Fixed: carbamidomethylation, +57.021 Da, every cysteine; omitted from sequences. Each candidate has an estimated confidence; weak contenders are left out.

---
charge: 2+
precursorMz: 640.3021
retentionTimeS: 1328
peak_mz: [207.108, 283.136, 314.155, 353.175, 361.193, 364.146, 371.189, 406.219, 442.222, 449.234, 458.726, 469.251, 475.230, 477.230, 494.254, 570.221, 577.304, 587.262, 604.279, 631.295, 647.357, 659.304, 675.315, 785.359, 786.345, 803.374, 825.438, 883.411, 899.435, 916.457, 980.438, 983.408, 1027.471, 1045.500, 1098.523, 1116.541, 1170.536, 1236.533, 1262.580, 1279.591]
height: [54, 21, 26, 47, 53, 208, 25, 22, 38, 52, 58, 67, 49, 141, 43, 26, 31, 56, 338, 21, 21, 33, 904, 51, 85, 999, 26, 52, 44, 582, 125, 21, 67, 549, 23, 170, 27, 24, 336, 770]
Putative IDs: {"YAELQAENWR": 0.99}
Modified residues: none
Molecular formula: C57H82N16O18
Calculated monoisotopic mass: 1278.5993 Da
Precursor error: -7.5 ppm
Share of listed intensity explained: 80%
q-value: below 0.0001
Species: Periconia digitata
Observed mass: 1278.590 Da
Residues the ladder does not order: E7-N8, W9-R10
Fragment assignments: 361.193 (y2) | 364.146 (b3) | 371.189 (internal ELQ) | 449.234 (a4) | 477.230 (b4) | 604.279 (y4) | 631.295 (p-H2O²⁺) | 659.304 (b6-NH3) | 675.315 (y5) | 785.359 (y6-H2O) | 786.345 (y6-NH3) | 803.374 (y6) | 899.435 (y7-NH3) | 916.457 (y7) | 1045.500 (y8) | 1098.523 (y9-H2O) | 1116.541 (y9) | 1279.591 (p)

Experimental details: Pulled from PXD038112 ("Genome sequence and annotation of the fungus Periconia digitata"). This one is from Periconia digitata. Peptides were produced with trypsin as the protease. The spectra were recorded on timsTOF Pro.